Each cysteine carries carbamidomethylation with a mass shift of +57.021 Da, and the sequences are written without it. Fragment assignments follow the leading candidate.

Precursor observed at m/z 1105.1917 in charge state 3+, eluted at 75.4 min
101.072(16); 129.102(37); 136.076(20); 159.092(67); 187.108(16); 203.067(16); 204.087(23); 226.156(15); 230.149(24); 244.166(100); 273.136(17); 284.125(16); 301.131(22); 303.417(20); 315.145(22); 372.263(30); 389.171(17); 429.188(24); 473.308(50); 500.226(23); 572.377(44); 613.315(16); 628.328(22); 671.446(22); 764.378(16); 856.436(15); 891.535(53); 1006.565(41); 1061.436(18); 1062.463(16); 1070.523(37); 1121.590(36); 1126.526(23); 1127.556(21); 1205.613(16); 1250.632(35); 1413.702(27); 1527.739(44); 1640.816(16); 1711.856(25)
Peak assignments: y(2) +PK (244.166), y(3) +K (372.263), y(4) +T (473.308), y(5) +V (572.377), y(6) +V (671.446), y(8) +GY (891.535), y(9) +N(+0.98) (1006.565), y(10) +D (1121.590), y(11) +E (1250.632), y(12) +Y (1413.702), y(13) +N (1527.739), y(13)(2+) (764.378), y(14) +L (1640.816), y(15) +A (1711.856), y(15)(2+) (856.436), y(18)(2+) +NWQ (1070.523), b(2) +VS (187.108), b(4) +DS (389.171), b(10) (1061.436), y(1)-H2O (129.102), y(2)-H2O (226.156), b(3)-H2O (284.125), internal SD (203.067), internal TK (230.149), internal NW-CO (273.136), internal NW (301.131), internal WQ (315.145), internal NWQ (429.188), internal NWQA (500.226), imm. Q (101.072), imm. Y (136.076), imm. W (159.092)
Likeliest peptide: VSDSCNNGNLINWQALNYEDN(+0.98)GYVVTKPK (99%)
Molecular formula: C143H217N39O50S
Calculated mass: 3312.5357 Da
Matched intensity: 86%
Bonds covered: 17 of 28
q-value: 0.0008
Taxon: Mus musculus
Order not fixed by the main ion series: V1-S2, D3-S4, C5-L10, N12-Q14, G22-Y23, P28-K29

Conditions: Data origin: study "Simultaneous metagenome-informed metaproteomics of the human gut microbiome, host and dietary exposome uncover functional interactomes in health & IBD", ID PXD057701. Species in the dataset: Homo sapiens and Mus musculus. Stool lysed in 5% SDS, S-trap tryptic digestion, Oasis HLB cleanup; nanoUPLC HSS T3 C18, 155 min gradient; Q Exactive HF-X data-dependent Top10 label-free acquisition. Cleavage enzyme: trypsin. The method of fragmentation was HCD.